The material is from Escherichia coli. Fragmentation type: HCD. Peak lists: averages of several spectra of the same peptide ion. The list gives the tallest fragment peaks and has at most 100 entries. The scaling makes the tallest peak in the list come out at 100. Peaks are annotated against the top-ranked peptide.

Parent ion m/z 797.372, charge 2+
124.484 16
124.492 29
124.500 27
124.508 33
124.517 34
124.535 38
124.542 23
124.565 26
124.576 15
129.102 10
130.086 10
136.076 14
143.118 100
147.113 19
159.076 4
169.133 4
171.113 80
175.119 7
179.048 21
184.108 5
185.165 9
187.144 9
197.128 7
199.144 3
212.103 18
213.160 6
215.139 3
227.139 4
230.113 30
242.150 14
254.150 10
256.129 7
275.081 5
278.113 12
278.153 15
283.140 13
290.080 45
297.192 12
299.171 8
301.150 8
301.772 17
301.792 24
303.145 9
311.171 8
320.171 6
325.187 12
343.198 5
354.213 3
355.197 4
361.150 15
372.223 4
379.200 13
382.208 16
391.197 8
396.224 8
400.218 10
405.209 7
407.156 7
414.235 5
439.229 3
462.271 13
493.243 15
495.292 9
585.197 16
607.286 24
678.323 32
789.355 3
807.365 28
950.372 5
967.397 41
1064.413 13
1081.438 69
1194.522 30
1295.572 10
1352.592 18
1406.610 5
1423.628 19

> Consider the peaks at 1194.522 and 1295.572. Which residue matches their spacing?
Measured gap 101.050 versus residue mass 101.048: a match to threonine (T).

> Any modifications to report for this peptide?
Yes, the peptide has carbamidomethylation on C8.

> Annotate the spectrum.
147.113: y1 +K, 278.153: y2 +M, 379.200: y3 +T, 493.243: y4 +N, 607.286: y5 +N, 678.323: y6 +A, 807.365: y7 +E, 967.397: y8 +C(cam), 1081.438: y9 +N, 1194.522: y10 +L, 1295.572: y11 +T, 1352.592: y12 +G, 1423.628: y13 +A, 171.113: b2 +AV, 242.150: b3 +A, 299.171: b4 +G, 400.218: b5 +T, 129.102: y1-H2O, 130.086: y1-NH3, 789.355: y7-H2O, 950.372: y8-NH3, 1064.413: y9-NH3, 1406.610: y13-NH3, 382.208: b5-H2O, 495.292: b6-H2O, 143.118: a2, 372.223: a5, 159.076: int GT, 187.144: int TL-CO, 197.128: int TL-H2O, 212.103: int AGT-H2O, 215.139: int TL, 230.113: int AGT, 275.081: int NC(cam), 290.080: int C(cam)E, 343.198: int AGTL

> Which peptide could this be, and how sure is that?
AVAGTLNC(cam)EANNTMK
Chance of being right: 0.99